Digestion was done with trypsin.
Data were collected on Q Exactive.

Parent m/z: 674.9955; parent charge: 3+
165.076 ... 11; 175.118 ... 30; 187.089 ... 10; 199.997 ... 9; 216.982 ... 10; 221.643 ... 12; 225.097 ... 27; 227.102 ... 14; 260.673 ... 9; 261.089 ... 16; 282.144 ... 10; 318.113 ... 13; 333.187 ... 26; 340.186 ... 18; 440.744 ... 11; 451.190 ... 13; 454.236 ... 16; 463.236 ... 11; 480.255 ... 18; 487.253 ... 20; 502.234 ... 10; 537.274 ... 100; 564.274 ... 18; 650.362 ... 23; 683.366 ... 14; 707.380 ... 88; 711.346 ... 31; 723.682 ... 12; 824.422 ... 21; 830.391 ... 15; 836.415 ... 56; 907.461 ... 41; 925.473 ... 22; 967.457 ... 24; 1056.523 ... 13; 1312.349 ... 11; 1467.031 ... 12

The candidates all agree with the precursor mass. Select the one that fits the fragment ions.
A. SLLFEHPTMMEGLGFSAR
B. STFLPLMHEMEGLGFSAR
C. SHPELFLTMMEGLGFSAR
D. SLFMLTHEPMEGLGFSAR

C (SHPELFLTMMEGLGFSAR). How many b and y ions does each candidate match? 12 for A, 9 for B, 16 for C and 9 for D.

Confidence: firm
Labelled peaks: 175.118 (y1), 333.187 (y3), 480.255 (y4), 537.274 (y5), 650.362 (y6), 707.380 (y7), 836.415 (y8), 967.457 (y9), 225.097 (b2), 451.190 (b4), 564.274 (b5), 711.346 (b6), 824.422 (b7), 925.473 (b8), 463.236 (b8^2+), 1056.523 (b9), 907.461 (b8-H2O), 454.236 (b8-H2O^2+), 227.102 (int PE), 261.089 (int ME), 340.186 (int PEL), 487.253 (int PELF)